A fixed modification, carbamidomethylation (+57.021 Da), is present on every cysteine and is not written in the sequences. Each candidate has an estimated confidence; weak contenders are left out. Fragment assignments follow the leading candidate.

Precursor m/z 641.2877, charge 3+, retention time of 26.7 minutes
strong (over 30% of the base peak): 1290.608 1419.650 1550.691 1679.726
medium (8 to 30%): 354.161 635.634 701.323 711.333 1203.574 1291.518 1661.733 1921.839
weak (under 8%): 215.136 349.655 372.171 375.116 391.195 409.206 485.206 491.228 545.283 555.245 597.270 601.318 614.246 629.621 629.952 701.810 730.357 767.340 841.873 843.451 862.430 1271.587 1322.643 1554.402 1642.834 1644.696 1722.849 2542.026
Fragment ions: 1203.57 is y10+, 1290.61 is y11+ +S, 1419.65 is y12+ +E, 1550.69 is y13+ +M, 1679.73 is y14+ +E, 372.17 is b3+ +ELE, 701.32 is y12-H2O++, 701.81 is y12-NH3++, 767.34 is y13-NH3++, 1661.73 is y14-H2O+, 354.16 is b3-H2O+, 485.21 is b4-H2O+, 614.25 is b5-H2O+, 215.14 is a2+
Proposed peptides:
1) ELEMESDLDREDALEK, good, 90%
Mods: none | Mass error: -10.9 ppm | Share of listed intensity explained: 76% | Organism: Periconia digitata | Stretches of unproven order: E1-L2, D7-K16

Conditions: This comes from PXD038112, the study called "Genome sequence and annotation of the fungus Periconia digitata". The specimen is from Periconia digitata. Sample conditions: strain: Y3 (CNCM I-4278); material: mycelium. Digestion was done with trypsin. MS instrument: timsTOF Pro.